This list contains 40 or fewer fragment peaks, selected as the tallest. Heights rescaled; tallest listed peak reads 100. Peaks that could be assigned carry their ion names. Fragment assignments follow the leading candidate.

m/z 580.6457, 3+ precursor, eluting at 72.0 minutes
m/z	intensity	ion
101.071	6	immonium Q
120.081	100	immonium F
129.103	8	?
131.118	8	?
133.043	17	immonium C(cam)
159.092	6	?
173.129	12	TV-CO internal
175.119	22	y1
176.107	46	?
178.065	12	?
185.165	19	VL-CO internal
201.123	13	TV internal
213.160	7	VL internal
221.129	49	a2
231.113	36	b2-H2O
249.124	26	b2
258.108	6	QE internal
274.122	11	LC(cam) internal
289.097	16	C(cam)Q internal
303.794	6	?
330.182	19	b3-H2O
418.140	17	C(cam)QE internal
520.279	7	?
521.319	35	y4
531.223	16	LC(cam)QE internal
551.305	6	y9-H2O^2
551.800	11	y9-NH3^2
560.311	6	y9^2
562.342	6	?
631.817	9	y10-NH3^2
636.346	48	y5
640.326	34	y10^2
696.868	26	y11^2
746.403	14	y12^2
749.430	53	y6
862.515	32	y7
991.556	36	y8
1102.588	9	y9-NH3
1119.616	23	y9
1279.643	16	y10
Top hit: FTVLC(cam)QELLDAFKR
Certainty: 0.99
PTMs: carbamidomethylation on C5 | Precursor error: +4.4 ppm | Matched intensity: 88% | Bonds covered: 10 of 13 | Residues whose order the peaks leave open: F1-T2, A11-K13

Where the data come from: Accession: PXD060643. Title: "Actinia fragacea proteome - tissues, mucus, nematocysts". The sample under study is from Actinia fragacea. The sample: extract: SDT buffer protein extract, trypsin digest. Digest: trypsin. Run on Q Exactive HF, fragmented with HCD.